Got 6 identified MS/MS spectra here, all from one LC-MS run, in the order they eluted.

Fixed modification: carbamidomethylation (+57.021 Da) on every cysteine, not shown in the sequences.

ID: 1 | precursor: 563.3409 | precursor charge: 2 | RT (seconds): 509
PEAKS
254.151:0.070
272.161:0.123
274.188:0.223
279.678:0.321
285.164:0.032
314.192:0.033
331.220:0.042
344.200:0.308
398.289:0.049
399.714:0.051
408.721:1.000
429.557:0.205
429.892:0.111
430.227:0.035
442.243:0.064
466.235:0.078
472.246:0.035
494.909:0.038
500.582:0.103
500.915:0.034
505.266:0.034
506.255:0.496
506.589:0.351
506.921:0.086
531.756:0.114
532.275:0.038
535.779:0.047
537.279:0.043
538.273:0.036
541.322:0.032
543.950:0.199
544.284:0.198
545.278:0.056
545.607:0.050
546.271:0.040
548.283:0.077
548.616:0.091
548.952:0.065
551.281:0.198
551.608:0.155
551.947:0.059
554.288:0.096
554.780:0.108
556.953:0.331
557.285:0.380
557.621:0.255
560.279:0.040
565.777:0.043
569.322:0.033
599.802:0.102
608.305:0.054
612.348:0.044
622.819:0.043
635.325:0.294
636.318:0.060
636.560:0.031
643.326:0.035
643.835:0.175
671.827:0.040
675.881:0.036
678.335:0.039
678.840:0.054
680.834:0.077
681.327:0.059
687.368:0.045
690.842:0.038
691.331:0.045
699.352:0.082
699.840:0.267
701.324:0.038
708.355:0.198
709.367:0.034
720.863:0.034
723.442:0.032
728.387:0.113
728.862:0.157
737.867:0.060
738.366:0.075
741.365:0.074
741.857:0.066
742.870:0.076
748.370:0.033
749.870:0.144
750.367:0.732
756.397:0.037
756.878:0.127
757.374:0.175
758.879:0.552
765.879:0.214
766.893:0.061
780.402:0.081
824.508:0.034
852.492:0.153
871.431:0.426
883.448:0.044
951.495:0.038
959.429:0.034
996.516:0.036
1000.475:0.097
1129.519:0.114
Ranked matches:
* LKRPVEEVR (confidence 0.90)
Calculated monoisotopic mass: 1124.6666 Da; Share of listed intensity explained: 5%; Source protein: Uncharacterized protein (MXAN_4553, Q1D3Q2)
Fragment annotation: 274.188 y2 | 532.275 y4 | 728.387 y6 | 398.289 b3 | 723.442 b6 | 852.492 b7
Probably co-isolated: GLTEAQRDEEVQRR (3+, m/z 562.96): 272.161 b3 | 331.220 y2 | 756.397 b7 | 871.431 b8 | 1000.475 b9

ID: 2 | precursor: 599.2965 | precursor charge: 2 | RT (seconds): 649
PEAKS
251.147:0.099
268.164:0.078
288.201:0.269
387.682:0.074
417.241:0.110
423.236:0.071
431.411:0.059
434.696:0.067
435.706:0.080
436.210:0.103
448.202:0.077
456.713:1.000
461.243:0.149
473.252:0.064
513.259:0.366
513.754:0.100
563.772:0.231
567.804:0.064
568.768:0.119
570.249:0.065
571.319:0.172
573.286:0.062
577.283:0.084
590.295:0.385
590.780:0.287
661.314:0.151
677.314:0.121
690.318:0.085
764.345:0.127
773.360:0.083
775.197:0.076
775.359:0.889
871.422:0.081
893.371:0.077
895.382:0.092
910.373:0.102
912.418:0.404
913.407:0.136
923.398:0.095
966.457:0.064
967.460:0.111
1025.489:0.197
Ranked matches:
* ATLHNEDELR (confidence 0.99)
Calculated monoisotopic mass: 1196.5786 Da; Share of listed intensity explained: 67%; Source protein: DNA ligase (ligA, Q1D0P7)
Fragment annotation: 288.201 y2 | 417.241 y3 | 661.314 y5 | 775.359 y6 | 912.418 y7 | 456.713 y7 2+ | 1025.489 y8 | 513.259 y8 2+ | 563.772 y9 2+ | 423.236 b4 | 910.373 b8 | 895.382 y7-NH3 | 448.202 y7-NH3 2+ | 268.164 b3-H2O | 893.371 b8-NH3 | 590.295 precursor-H2O 2+ | 590.780 precursor-NH3 2+

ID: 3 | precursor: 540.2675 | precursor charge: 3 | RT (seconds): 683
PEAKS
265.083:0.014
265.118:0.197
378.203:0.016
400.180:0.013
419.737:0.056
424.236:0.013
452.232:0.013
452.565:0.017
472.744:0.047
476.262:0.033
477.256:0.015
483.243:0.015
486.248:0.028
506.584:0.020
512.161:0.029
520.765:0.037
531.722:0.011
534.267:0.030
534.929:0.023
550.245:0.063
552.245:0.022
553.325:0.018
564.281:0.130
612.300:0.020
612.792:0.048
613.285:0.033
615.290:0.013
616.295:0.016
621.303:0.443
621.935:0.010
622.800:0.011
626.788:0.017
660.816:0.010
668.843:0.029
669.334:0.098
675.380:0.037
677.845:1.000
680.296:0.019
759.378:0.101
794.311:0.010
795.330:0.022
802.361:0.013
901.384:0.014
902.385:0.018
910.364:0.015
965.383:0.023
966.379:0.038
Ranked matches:
* TYLNSSDREHLQR (confidence 0.99)
Calculated monoisotopic mass: 1617.7859 Da; Share of listed intensity explained: 78%; Source protein: Conserved domain protein (MXAN_5701, Q1D0I4)
Fragment annotation: 553.325 y4 | 419.737 y6 2+ | 520.765 y8 2+ | 564.281 y9 2+ | 621.303 y10 2+ | 677.845 y11 2+ | 452.232 y11 3+ | 759.378 y12 2+ | 506.584 y12 3+ | 265.118 b2 | 378.203 b3 | 612.300 y10-H2O 2+ | 612.792 y10-NH3 2+ | 668.843 y11-H2O 2+ | 669.334 y11-NH3 2+ | 534.267 precursor-H2O 3+ | 452.565 y11 3+ isotope

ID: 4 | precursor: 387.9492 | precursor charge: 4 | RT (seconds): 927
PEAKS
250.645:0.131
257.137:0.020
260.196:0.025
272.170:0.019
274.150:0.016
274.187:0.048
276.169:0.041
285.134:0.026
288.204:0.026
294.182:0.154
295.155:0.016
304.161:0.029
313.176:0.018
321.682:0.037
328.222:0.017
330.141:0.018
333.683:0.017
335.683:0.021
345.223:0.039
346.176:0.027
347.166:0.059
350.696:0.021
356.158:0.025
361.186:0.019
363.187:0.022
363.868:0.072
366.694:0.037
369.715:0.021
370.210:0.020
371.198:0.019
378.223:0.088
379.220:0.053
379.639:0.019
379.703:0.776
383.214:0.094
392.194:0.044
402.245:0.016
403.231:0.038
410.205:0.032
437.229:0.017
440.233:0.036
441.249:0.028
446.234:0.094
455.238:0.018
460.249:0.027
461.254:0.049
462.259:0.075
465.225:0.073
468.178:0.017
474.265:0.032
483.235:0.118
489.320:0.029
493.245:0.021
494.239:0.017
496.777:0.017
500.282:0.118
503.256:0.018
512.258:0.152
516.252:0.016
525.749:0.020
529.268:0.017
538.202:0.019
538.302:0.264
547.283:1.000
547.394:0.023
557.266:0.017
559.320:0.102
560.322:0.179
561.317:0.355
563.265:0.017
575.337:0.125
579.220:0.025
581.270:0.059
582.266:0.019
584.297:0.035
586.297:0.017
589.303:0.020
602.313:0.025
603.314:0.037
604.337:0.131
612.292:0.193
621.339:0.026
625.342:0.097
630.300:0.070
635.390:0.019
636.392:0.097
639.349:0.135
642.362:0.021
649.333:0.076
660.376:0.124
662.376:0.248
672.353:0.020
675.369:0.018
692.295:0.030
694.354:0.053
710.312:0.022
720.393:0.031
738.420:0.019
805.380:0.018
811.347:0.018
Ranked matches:
* TEGSDHALILEAHR (confidence 0.90)
Calculated monoisotopic mass: 1547.7692 Da; Share of listed intensity explained: 7%; Source protein: Phosphoenolpyruvate-protein phosphotransferase (ptsI, Q1CY71)
Fragment annotation: 383.214 y3 | 512.258 y4 | 625.342 y5 | 313.176 y5 2+ | 738.420 y6 | 369.715 y6 2+ | 440.233 y12 3+ | 811.347 b8 | 295.155 y2-NH3 | 494.239 y4-H2O

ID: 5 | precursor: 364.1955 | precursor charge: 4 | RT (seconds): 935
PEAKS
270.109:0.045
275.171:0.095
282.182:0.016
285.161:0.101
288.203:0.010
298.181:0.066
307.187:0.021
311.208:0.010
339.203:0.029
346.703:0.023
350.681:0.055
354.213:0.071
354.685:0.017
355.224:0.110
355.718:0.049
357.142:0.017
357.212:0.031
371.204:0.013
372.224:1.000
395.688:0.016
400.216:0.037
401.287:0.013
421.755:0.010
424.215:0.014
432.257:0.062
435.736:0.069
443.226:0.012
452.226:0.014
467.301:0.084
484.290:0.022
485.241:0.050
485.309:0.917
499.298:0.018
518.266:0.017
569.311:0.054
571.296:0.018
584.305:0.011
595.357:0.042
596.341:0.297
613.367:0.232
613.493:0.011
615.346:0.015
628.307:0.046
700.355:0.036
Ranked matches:
* KSPGDVAVMHGLSR (confidence 0.90)
Calculated monoisotopic mass: 1452.7507 Da; Share of listed intensity explained: 13%; Source protein: Conserved domain protein (MXAN_4194, Q1D4Q4)
Fragment annotation: 432.257 y4 | 569.311 y5 | 285.161 y5 2+ | 700.355 y6 | 350.681 y6 2+ | 400.216 y7 2+ | 435.736 y8 2+ | 571.296 y11 2+ | 485.241 b5 | 584.305 b6 | 443.226 b9 2+
Probably co-isolated: LQIPAGK (2+, m/z 363.73): 275.171 y3 | 372.224 y4 | 485.309 y5 | 613.367 y6

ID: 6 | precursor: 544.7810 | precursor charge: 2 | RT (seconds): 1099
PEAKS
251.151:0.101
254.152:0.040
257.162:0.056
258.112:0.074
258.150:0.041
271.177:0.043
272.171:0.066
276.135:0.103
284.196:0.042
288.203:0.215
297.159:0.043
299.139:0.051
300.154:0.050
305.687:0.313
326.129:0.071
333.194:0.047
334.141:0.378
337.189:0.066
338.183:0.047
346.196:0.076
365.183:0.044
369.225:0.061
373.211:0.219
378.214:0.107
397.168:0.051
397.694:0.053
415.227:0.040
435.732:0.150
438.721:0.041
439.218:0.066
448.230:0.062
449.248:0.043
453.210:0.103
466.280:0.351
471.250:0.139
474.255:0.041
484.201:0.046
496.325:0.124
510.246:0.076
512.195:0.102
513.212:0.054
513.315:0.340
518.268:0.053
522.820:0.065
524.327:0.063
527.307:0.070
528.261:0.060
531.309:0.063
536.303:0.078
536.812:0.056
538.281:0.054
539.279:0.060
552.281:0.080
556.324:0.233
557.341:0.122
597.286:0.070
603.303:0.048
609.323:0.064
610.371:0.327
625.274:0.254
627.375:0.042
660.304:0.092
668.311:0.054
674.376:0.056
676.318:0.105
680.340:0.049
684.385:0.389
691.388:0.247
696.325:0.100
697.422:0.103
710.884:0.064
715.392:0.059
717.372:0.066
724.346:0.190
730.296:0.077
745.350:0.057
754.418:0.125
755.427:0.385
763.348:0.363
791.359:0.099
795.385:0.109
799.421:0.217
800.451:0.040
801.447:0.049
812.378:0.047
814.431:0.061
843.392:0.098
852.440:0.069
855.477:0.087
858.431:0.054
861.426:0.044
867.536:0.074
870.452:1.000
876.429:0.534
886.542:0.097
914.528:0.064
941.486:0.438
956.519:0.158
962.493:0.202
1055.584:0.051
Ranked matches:
* FADAGMHLVK (confidence 0.99)
Calculated monoisotopic mass: 1087.5485 Da; Share of listed intensity explained: 29%; Source protein: Nicotinamidase (MXAN_7189, Q1CWC1)
Fragment annotation: 496.325 y4 | 627.375 y5 | 684.385 y6 | 755.427 y7 | 378.214 y7 2+ | 870.452 y8 | 435.732 y8 2+ | 941.486 y9 | 471.250 y9 2+ | 334.141 b3 | 730.296 b7 | 843.392 b8 | 852.440 y8-H2O | 258.112 internal ADA | 326.129 internal GMH | 397.168 internal AGMH

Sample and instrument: Sample species: Myxococcus xanthus DK 1622. The digesting enzyme was trypsin. MS2 spectra: HCD, acquired on Orbitrap Exploris 480.